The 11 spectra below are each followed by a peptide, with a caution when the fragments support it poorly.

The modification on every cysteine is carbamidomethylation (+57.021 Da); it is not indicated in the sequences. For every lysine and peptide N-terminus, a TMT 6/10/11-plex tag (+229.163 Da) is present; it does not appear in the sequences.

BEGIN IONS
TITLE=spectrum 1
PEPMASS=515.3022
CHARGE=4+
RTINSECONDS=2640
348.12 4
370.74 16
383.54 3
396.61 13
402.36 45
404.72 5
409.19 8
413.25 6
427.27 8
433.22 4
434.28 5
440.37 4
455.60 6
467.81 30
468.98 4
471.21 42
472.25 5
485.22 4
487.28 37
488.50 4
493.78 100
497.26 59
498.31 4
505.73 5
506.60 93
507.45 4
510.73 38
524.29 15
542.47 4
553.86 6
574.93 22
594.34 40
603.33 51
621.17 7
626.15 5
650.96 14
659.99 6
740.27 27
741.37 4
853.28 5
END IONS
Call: QATIN[Ammonia-loss]IGTIGHVAHGK
Conf.: 40%
Competing matches: Q[Ammonia-loss]ATINIGTIGHVAHGK (prob. 30%); another sequence or form (prob. 30%)
Peak labels under the best match: 506.60 b8++ | 497.26 b8-H2O++ | 603.33 y10++ | 467.81 y7++ | 740.27 b5+ or y5+ | 574.93 y9++ | 370.74 y5++ or b5++ | 524.29 y8++ | 650.96 b11-H2O++ or y11-H2O++ | 427.27 b6++ | 433.22 y2+

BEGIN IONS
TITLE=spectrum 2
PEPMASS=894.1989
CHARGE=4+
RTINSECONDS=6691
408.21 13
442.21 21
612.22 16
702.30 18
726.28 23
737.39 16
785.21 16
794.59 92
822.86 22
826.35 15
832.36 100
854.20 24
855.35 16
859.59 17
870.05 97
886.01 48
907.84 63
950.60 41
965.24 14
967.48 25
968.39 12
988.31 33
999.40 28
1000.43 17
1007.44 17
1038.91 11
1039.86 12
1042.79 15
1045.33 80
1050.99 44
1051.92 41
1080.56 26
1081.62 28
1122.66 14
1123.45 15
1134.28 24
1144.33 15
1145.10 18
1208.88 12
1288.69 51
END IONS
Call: ETGANLAICQWGFDDEANHLLLQNGLPAVR and a sodium ion in place of a proton (+21.982 Da), position not fixed by the fragments
Conf.: 40%
Competing matches: another sequence or form (prob. 60%)
Peak labels: 907.84 b14++ | 1050.99 y19++ | 999.40 b8+ | 1080.56 y10+ | 967.48 y9+ | 726.28 y7+ | 822.86 y15++ | 442.21 y4+ | 702.30 b5+ | 1000.43 b8+ iso1 | 737.39 b11++ | 612.22 y6+ | 1144.33 y20++ | 1122.66 b18++ | 965.24 b15++ | 408.21 b6++ | 968.39 y9+ iso1 | 1038.91 y28+++

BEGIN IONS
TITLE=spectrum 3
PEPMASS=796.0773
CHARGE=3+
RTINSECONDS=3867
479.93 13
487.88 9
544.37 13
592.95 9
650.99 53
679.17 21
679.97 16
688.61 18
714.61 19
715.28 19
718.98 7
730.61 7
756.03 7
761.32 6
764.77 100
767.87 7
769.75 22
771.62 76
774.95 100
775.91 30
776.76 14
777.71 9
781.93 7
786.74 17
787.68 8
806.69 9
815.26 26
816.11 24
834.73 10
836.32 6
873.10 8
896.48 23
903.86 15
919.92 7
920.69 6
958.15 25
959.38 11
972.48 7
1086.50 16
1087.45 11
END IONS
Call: SNCNVAVINVGAPAAGMN[Deamidated]AAVR
Conf.: 70%
Competing matches: another sequence or form (prob. 30%)
Peak labels: 958.15 y10+ | 679.17 b11++ | 715.28 b12++ | 1086.50 y12+ | 479.93 y10++ | 834.73 b15++

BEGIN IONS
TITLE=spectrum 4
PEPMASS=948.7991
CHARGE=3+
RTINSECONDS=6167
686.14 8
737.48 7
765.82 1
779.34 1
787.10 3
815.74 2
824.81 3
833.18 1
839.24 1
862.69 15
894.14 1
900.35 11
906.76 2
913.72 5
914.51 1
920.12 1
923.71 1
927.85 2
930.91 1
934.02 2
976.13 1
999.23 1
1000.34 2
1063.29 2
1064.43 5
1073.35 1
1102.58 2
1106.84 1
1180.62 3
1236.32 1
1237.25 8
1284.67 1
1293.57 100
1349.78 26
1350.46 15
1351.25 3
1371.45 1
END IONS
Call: ETGANLAICQWGFDDEANHLLLQ
Conf.: 90%
Protein's organism: Mus musculus; Cleavage: one end was not made by the enzyme; Residues the ladder does not order: E1-W11, G12-L21
Peak labels: 1293.57 b21++ | 1349.78 b22++ | 686.14 y12++

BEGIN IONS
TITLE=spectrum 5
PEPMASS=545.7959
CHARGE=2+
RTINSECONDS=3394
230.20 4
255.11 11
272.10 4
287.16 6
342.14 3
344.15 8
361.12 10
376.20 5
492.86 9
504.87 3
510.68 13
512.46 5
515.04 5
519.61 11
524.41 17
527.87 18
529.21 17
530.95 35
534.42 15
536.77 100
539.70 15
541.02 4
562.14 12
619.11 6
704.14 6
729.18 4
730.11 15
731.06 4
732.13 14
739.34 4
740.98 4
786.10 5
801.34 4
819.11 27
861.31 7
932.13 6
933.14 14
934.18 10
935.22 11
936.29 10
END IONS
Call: GGW[Dioxidation]GISPR
Conf.: 90%
Residues the ladder does not order: P7-R8
Peak labels: 536.77 precursor-H2O++ | 819.11 b6+ | 529.21 y5+ | 732.13 b5+ | 562.14 b3+ | 255.11 y2-NH3+ | 344.15 b2+ | 287.16 b1+ | 619.11 b4+ | 729.18 y6-H2O+ | 801.34 b6-H2O+ | 272.10 y2+ | 342.14 y3-NH3+

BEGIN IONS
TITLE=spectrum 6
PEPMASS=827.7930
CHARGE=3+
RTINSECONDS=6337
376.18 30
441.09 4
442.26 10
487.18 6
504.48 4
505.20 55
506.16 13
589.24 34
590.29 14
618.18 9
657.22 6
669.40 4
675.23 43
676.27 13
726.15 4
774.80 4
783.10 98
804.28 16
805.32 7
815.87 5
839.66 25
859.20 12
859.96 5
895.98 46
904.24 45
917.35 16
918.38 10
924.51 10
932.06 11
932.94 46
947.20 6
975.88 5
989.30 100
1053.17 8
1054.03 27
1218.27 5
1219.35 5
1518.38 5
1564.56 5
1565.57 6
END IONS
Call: VLFPGN[Deamidated]STQYNILEGLEK
Conf.: 60%
Competing matches: VLFPGNSTQYN[Deamidated]ILEGLEK (prob. 15%); VLFPGNSTQ[Deamidated]YNILEGLEK (prob. 10%)
Protein's organism: Mus musculus
Peak labels under the best match: 989.30 b16++ | 783.10 b12++ | 505.20 y2+ | 932.94 b15++ | 904.24 b14++ | 675.23 y4+ | 589.24 b3+ | 376.18 y1+ | 1054.03 b17++ | 839.66 b13++ | 804.28 y5+ | 917.35 y6+ | 590.29 b3+ iso1 | 506.16 y2+ iso1 | 676.27 y4+ iso1 | 918.38 y6+ iso1 | 442.26 b2+ | 618.18 y3+ | 805.32 y5+ iso1 | 1565.57 b12+ iso1 | 487.18 y2-H2O+ | 657.22 y4-H2O+ | 1564.56 b12+ | 669.40 b10++ | 726.15 b11++

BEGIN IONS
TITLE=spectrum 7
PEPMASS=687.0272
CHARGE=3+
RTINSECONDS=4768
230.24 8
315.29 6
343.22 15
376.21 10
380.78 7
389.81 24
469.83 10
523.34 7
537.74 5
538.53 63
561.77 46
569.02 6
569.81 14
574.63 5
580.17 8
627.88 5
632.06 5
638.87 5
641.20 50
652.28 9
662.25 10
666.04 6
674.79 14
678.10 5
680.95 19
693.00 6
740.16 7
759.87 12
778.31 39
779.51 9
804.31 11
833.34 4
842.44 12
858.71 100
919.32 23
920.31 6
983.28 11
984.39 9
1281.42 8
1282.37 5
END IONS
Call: SIQFVDW[Oxidation]CPTGFK
Conf.: 90%
Residues the ladder does not order: S1-V5, P9-T10
Peak labels: 641.20 b8++ | 561.77 b7++ or y7-H2O++ | 778.31 y5+ | 389.81 y5++ | 919.32 b6+ | 759.87 b11-H2O++ | 842.44 b12++ | 804.31 b5+ | 376.21 y1+ | 469.83 y6++ | 779.51 y5+ iso1 | 1281.42 b8+ | 580.17 y3+ | 740.16 b10++ | 523.34 y2+ | 1282.37 b8+ iso1 | 632.06 b8-H2O++ | 833.34 b12-H2O++

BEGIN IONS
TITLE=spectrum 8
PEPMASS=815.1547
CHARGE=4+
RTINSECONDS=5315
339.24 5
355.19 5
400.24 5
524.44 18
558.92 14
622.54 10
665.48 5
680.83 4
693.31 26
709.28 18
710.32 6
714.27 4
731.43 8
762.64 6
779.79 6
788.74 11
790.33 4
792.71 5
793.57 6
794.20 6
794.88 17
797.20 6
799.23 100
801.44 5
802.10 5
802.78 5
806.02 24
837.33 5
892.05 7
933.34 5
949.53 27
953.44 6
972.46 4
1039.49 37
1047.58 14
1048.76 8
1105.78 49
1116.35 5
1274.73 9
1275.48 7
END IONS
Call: GQEEEAEHAGETLGDDPSQPLQPVLGAPR with an M+1 precursor
Conf.: 90%
Protein's organism: Mus musculus; Residues the ladder does not order: G1-L13, G14-D15, P17-Q19, P20-L21, P23-L25, G26-R29
Peak labels: 1105.78 b19++ | 949.53 b16++ | 806.02 b13++ | 524.44 y10++ | 709.28 y7+ | 1047.58 y10+ | 1274.73 b22++ | 1048.76 y10+ iso1 | 892.05 b15++ | 710.32 y7+ iso1 | 355.19 y7++ | 400.24 y4+ | 837.33 y8+

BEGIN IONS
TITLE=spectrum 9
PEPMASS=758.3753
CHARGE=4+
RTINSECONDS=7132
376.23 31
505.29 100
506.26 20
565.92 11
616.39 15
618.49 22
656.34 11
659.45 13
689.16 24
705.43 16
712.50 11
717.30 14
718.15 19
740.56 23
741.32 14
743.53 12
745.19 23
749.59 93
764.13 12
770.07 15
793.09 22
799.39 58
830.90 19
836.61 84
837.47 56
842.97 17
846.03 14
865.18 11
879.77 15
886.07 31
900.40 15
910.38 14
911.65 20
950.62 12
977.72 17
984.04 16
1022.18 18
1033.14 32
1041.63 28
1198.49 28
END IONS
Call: unassigned

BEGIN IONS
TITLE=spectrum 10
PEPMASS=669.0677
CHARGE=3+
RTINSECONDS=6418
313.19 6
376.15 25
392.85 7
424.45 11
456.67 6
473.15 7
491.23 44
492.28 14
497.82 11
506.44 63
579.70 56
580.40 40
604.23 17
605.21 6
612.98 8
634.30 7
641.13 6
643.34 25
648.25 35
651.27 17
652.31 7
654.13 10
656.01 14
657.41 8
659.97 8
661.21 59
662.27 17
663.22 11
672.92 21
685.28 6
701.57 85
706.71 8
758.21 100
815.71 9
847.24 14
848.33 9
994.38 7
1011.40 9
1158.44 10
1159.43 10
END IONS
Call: ATLGIVQVFWGLDK
Conf.: 99%
Protein's organism: Mus musculus; Cleavage: one end was not made by the enzyme; Residues the ladder does not order: A1-I5, V6-Q7
Peak labels: 758.21 b12++ | 701.57 b11++ | 506.44 b8++ | 661.21 y4+ | 579.70 b9++ | 491.23 y2+ | 376.15 y1+ | 643.34 y4-H2O+ | 672.92 b10++ | 662.27 y4+ iso1 | 604.23 y3+ | 847.24 y5+ | 492.28 y2+ iso1 | 424.45 y5++ | 1158.44 b9+ | 815.71 b13++ | 1011.40 b8+ | 848.33 y5+ iso1 | 657.41 a5+ | 994.38 y6+ | 473.15 y2-H2O+ | 685.28 b5+ | 605.21 y3+ iso1 | 456.67 b7++

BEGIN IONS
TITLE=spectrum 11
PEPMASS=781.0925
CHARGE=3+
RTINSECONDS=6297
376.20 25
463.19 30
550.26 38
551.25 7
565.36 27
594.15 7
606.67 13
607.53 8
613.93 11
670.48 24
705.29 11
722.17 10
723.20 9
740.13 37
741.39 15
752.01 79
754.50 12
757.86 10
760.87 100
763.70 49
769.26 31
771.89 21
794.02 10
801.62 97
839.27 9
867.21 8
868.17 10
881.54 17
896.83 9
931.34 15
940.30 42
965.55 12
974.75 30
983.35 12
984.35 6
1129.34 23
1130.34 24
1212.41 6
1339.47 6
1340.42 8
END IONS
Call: YSQFINFPIYVW[Trp->Kynurenin]SSK
Conf.: 90%
Protein's organism: Mus musculus; Residues the ladder does not order: Y1-Q3, I5-F7
Peak labels: 801.62 b11++ | 752.01 b10++ | 940.30 b13++ | 550.26 y3+ | 740.13 y4+ | 463.19 y2+ | 565.36 b7++ | 376.20 y1+ | 670.48 b9++ | 1129.34 b7+ | 931.34 y13++ or b13-H2O++ | 606.67 y8++ | 983.35 b14++ | 613.93 b8++ | 794.02 y11++ | 896.83 b12++ | 839.27 y5+ | 867.21 y12++ | 551.25 y3+ iso1 | 1339.47 b9+ | 1212.41 y8+

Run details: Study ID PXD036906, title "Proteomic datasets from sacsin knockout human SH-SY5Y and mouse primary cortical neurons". Sample source (organism): Mus musculus. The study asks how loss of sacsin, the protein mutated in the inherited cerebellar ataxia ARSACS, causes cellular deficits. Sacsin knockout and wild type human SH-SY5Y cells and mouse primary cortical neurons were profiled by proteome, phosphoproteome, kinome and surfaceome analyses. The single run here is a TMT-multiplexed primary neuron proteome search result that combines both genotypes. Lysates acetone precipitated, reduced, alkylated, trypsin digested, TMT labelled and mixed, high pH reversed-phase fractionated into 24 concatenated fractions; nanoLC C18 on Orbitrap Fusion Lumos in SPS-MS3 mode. Digestion: trypsin. Method used for fragmentation: CID. Fragment tolerance: 0.5 m/z.